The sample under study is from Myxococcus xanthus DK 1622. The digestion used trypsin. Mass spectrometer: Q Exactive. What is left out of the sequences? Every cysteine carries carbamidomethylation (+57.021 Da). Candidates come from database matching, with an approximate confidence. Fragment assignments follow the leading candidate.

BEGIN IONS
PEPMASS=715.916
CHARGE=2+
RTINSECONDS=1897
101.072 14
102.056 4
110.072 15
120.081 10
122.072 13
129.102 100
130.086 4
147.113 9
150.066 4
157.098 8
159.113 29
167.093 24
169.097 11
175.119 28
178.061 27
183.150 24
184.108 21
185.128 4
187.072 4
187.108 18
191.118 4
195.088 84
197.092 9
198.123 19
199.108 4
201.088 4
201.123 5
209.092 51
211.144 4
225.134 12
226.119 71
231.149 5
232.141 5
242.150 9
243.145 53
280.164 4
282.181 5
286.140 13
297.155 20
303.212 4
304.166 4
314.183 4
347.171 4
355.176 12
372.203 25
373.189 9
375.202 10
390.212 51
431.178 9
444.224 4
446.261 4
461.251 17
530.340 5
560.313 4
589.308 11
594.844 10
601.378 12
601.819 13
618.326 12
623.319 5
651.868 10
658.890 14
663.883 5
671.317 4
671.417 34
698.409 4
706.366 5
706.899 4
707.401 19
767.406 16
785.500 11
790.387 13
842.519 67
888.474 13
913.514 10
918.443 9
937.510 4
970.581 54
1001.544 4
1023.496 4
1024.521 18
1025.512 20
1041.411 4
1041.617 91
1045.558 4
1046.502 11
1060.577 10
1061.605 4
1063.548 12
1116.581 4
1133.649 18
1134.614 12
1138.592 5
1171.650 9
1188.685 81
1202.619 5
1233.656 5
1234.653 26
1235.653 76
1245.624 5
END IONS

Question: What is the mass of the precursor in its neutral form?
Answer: Mass (neutral) 1429.817 Da, computed as (m/z − 1.00728) × 2.

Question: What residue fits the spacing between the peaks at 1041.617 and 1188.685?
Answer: Here the gap is 147.068, a match for phenylalanine (F) with its residue mass of 147.068.

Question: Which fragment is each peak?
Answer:
y(1)-H2O	129.10
y(10)	1041.62
y(11)	1188.69
b(2)-NH3	226.12
y(8)	842.52
y(9)	970.58
b(2)	243.15
b(3)	390.21
b(3)-H2O	372.20
p-NH3²⁺	707.40
b(4)	461.25
y(12)²⁺	658.89
imm Q	101.07
y(5)	601.38
b(2)-H2O	225.13
b(5)	589.31
y(7)	785.50
imm F	120.08
y(11)²⁺	594.84
b(3)-NH3	373.19
y(1)	147.11
y(11)-NH3	1171.65
internal GAL	242.15
y(4)	530.34
y(2)	303.21
y(1)-NH3	130.09
b(4)-NH3	444.22
internal FAQ	347.17

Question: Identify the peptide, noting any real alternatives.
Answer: NKFAQGALANLRK
Probability correct: 99%
Alternative assignments: none found
Further peaks fit a co-eluting peptide: SVEDIANEKDLAK, 2+, precursor 716.37. Ions: b(2) 187.11, b(4) 431.18, y(4) 446.26, y(8) 888.47, y(10) 1116.58, y(11) 1245.62